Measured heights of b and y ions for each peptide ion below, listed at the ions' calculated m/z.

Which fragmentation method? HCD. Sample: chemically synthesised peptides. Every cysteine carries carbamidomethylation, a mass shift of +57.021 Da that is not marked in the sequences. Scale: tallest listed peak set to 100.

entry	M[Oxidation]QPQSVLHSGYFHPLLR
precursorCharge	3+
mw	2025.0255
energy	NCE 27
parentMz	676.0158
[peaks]
1525.8274 / 1% "y13+", 1391.6412 / 1% "b12+", 1339.7269 / 1% "y11+", 1244.5729 / 1% "b11+", 1226.6429 / 3% "y10+",
1089.5840 / 6% "y9+", 1002.5519 / 4% "y8+", 945.5305 / 2% "y7+", 940.0023 / 1% "y16++", 937.4560 / 1% "b8+",
926.4642 / 1% "b16++", 875.9730 / 100% "y15++", 827.4467 / 3% "y14++", 800.3971 / 1% "b7+", 782.4672 / 2% "y6+",
764.8537 / 1% "b13++", 763.4174 / 8% "y13++", 719.9013 / 2% "y12++", 696.3243 / 1% "b12++", 687.3130 / 1% "b6+",
670.3671 / 7% "y11++", 635.3987 / 3% "y5+", 622.7900 / 1% "b11++", 613.8251 / 5% "y10++", 588.2446 / 1% "b5+",
545.2957 / 2% "y9++", 541.2584 / 1% "b10++", 512.7477 / 1% "b9++", 501.2126 / 1% "b4+", 498.3398 / 10% "y4+",
473.2689 / 1% "y7++", 469.2317 / 1% "b8++", 391.7372 / 1% "y6++", 373.1540 / 1% "b3+", 318.2030 / 1% "y5++",
288.2030 / 1% "y2+", 276.1013 / 27% "b2+", 175.1190 / 2% "y1+"
//

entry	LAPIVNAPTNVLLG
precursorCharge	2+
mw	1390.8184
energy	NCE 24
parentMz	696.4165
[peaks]
1203.7096 / 92% "b12+", 1090.6255 / 100% "b11+", 991.5571 / 41% "b10+", 713.4192 / 21% "y7+", 679.4138 / 72% "b7+",
608.3766 / 34% "b6+", 302.2074 / 14% "y3+", 189.1234 / 69% "y2+", 185.1284 / 13% "b2+"
//

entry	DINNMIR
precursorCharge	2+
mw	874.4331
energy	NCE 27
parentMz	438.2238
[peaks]
647.3293 / 100% "y5+", 588.2446 / 1% "b5+", 533.2864 / 18% "y4+", 457.2041 / 1% "b4+", 419.2435 / 8% "y3+",
380.7104 / 1% "y6++", 343.1612 / 2% "b3+", 324.1683 / 1% "y5++", 288.2030 / 7% "y2+", 229.1183 / 11% "b2+",
175.1190 / 10% "y1+"
//

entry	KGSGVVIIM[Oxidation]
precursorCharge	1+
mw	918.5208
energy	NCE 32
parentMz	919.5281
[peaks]
754.4822 / 61% "b8+", 641.3981 / 100% "b7+", 528.3140 / 86% "b6+", 491.2898 / 3% "y4+", 429.2456 / 55% "b5+",
392.2214 / 5% "y3+", 330.1772 / 5% "b4+", 279.1373 / 46% "y2+", 273.1557 / 12% "b3+", 166.0532 / 31% "y1+"
//

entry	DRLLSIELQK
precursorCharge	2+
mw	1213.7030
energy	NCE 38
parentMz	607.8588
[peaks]
1068.6047 / 10% "b9+", 943.5823 / 1% "y8+", 940.5462 / 23% "b8+", 830.4982 / 1% "y7+", 827.4622 / 100% "b7+",
717.4141 / 3% "y6+", 698.4196 / 25% "b6+", 630.3821 / 1% "y5+", 585.3355 / 17% "b5+", 550.3453 / 3% "y9++",
517.2980 / 2% "y4+", 498.3035 / 5% "b4+", 414.2347 / 1% "b7++", 388.2554 / 6% "y3+", 385.2194 / 2% "b3+",
349.7134 / 1% "b6++", 293.1714 / 1% "b5++", 275.1714 / 8% "y2+", 272.1353 / 5% "b2+", 147.1128 / 20% "y1+"
//

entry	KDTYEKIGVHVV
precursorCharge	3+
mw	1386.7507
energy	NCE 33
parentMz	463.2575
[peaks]
1034.5516 / 3% "b9+", 880.5251 / 7% "y8+", 878.4618 / 4% "b7+", 765.3777 / 22% "b6+", 751.4825 / 9% "y7+",
637.2828 / 27% "b5+", 635.8431 / 6% "b11++", 630.3351 / 18% "y11++", 623.3875 / 32% "y6+", 586.3090 / 100% "b10++",
572.8217 / 28% "y10++", 517.7795 / 17% "b9++", 510.3035 / 67% "y5+", 508.2402 / 16% "b4+", 453.2820 / 5% "y4+",
439.7346 / 4% "b7++", 376.2449 / 4% "y7++", 354.2136 / 34% "y3+", 345.1768 / 9% "b3+", 312.1974 / 7% "y6++",
244.1292 / 27% "b2+", 217.1547 / 39% "y2+", 118.0863 / 15% "y1+"
//

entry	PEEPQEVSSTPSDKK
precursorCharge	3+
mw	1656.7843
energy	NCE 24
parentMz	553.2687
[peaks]
1077.5422 / 3% "y10+", 983.4316 / 3% "b9+", 948.4996 / 9% "y9+", 896.3996 / 6% "b8+", 849.4312 / 79% "y8+",
809.3676 / 24% "b7+", 780.8730 / 17% "y14++", 762.3992 / 34% "y7+", 716.3517 / 32% "y13++", 710.2991 / 100% "b6+",
675.3672 / 18% "y6+", 651.8304 / 40% "y12++", 603.3041 / 1% "y11++", 581.2566 / 29% "b5+", 574.3195 / 96% "y5+",
539.2748 / 7% "y10++", 477.2667 / 3% "y4+", 474.7535 / 25% "y9++", 453.1980 / 3% "b4+", 425.2193 / 37% "y8++",
390.2347 / 1% "y3+", 381.7032 / 10% "y7++", 356.1452 / 43% "b3+", 338.1872 / 7% "y6++", 287.6634 / 23% "y5++",
275.2078 / 37% "y2+", 227.1026 / 27% "b2+", 147.1128 / 6% "y1+"
//

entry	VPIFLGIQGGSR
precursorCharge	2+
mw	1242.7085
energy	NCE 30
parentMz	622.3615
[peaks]
1144.6473 / 10% "y11+", 1047.5946 / 39% "y10+", 934.5105 / 100% "y9+", 868.5291 / 1% "b8+", 787.4421 / 55% "y8+",
740.4705 / 2% "b7+", 674.3580 / 96% "y7+", 627.3865 / 3% "b6+", 617.3365 / 13% "y6+", 572.8273 / 56% "y11++",
570.3650 / 5% "b5+", 524.3009 / 1% "y10++", 504.2525 / 17% "y5+", 467.7589 / 4% "y9++", 457.2809 / 17% "b4+",
394.2247 / 2% "y8++", 376.1939 / 11% "y4+", 319.1725 / 1% "y3+", 310.2125 / 14% "b3+", 197.1284 / 33% "b2+",
175.1190 / 3% "y1+"
//